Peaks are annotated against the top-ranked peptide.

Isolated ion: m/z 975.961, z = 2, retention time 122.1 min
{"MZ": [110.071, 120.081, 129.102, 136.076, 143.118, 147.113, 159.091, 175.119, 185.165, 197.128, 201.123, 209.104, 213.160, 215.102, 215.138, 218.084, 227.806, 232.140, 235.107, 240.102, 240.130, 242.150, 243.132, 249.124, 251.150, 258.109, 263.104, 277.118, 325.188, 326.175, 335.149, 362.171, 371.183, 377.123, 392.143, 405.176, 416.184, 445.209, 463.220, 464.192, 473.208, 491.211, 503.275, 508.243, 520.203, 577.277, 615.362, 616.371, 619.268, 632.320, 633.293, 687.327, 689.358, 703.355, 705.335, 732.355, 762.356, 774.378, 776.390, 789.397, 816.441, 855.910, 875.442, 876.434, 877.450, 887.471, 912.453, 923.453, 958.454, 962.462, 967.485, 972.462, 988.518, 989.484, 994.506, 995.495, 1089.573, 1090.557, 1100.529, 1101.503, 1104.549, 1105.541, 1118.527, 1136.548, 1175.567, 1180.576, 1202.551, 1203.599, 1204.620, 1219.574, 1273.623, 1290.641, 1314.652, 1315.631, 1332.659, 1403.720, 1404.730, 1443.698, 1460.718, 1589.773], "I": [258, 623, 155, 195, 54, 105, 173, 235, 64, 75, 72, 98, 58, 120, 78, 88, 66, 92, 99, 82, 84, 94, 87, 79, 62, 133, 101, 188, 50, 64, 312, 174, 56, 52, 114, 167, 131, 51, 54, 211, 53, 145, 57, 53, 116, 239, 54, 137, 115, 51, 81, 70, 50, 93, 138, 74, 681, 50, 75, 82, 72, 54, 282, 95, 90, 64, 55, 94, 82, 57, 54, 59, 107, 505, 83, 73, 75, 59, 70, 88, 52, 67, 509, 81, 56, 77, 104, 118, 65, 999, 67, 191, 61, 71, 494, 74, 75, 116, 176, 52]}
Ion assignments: 175.119 y1 +R, 335.149 y2 +C[Carbamidomethyl], 464.192 y3 +E, 577.277 y4 +L, 705.335 y5 +Q, 762.356 y6 +G, 875.442 y7 +L, 989.484 y8 +N, 1118.527 y9 +E, 1219.574 y10 +T, 1332.659 y11 +L, 1460.718 y12 +Q, 1589.773 y13 +E, 215.102 b2 +VD, 362.171 b3 +F, 491.211 b4 +E, 619.268 b5 +Q, 732.355 b6 +L, 687.327 y5-18, 972.462 y8-17, 1101.503 y9-17, 1202.551 y10-17, 1314.652 y11-18, 1315.631 y11-17, 1443.698 y12-17, 473.208 b4-18, 463.220 a4, 197.128 int LT-18, 215.138 int LT, 235.107 int DF-28, 242.150 int QL, 243.132 int LE, 249.124 int FE-28, 258.109 int EQ, 263.104 int DF, 277.118 int FE, 392.143 int DFE, 405.176 int FEQ, 520.203 int DFEQ, 120.081 immonium F
Ranking:
- VDFEQLTENLGQLEC[Carbamidomethyl]R - confident
Modifications: carbamidomethylation on C15
Calculated mass: 1949.9153 Da
Species: Mus musculus
Neutral mass: 1949.907 Da
Order not fixed by the main ion series: V1-D2

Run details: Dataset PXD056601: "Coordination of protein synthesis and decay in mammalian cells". Species: Mus musculus. The study asks how changes in global protein synthesis rates alter protein degradation and dilution rates in mammalian cells. It combines live-cell imaging and modelling with label-free proteomics of mouse fibroblasts (NIH/3T3) and mouse embryonic stem cells (CGR8) treated with cycloheximide or DMSO vehicle. FASP digestion (TCEP reduction, iodoacetamide alkylation, trypsin/LysC), C18 StageTip desalting; nanoLC on 50 cm C18 column, 150 min gradient, Orbitrap Exploris 480, data-dependent HCD acquisition, label-free quantification. Protein digestion was performed with trypsin. Spectra from Orbitrap Exploris 480, fragmentation method HCD.